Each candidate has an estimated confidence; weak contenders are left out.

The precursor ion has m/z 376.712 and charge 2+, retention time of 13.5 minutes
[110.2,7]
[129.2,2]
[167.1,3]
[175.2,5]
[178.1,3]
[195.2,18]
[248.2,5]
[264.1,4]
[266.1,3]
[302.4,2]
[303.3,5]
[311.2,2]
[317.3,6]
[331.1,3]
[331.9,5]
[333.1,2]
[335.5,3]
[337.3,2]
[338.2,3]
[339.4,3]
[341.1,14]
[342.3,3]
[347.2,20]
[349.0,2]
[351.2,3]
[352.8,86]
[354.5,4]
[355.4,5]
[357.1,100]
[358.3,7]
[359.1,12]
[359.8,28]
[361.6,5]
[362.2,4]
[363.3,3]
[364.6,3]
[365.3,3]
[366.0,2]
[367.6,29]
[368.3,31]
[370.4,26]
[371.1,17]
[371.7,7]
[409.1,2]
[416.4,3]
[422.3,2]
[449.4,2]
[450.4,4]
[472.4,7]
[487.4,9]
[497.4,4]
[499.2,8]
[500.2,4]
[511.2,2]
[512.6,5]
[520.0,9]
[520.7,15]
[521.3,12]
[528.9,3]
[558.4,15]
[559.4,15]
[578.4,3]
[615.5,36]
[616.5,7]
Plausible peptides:
1) HGAALQR (very likely)
PTMs: none
Elemental formula: C31H53N13O9
Share of listed intensity explained: 22%
Protein match: Oxysterol-binding protein 2 (Osbp2, Q5QNQ6)
Residues: 324-330
Taxon: Mus musculus
Measured neutral mass: 751.409 Da
Fragment matches: 175.2 = y1 | 303.3 = y2 | 416.4 = y3 | 487.4 = y4 | 558.4 = y5 | 615.5 = y6 | 195.2 = b2 | 266.1 = b3 | 337.3 = b4 | 450.4 = b5 | 578.4 = b6 | 248.2 = b3-H2O | 167.1 = a2 | 367.6 = precursor-H2O(2+) | 616.5 = y6 M+1

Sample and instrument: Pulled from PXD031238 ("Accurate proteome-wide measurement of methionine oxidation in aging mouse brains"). The origin of the sample is Mus musculus. Cortex lysed in SDS/TEAB, oxidized with 18O or 16O H2O2, reduced, alkylated, S-trap trypsin digest; light/heavy titration mixes, high-pH C18 spin fractionation; nanoLC C18 on Orbitrap Fusion Lumos, DDA with ion-trap CID MS2. Sample conditions: strain: C57BL/6; material: brain cortex. The peptides come from proteins digested with trypsin. Which instrument and fragmentation? Orbitrap Fusion Lumos and CID. Fragment tolerance: 0.5 m/z.